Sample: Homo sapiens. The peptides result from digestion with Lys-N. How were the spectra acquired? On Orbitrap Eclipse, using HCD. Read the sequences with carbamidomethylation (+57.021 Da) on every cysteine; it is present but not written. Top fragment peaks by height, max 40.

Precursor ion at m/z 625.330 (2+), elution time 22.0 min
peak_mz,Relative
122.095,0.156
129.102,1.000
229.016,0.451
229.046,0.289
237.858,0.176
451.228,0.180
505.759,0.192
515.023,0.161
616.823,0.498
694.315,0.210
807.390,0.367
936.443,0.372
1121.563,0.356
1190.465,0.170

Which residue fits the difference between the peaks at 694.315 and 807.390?
The peaks are 113.075 apart, matching leucine or isoleucine (L/I) with residue mass 113.084.

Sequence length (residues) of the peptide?
The peptide is 10 residues long.

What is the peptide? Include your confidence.
#1 KGKELNEFRE - 99%

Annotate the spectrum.
- 451.228: y3
- 616.823: p-NH3^2+
- 694.315: y5
- 807.390: y6
- 936.443: y7
- 1121.563: y9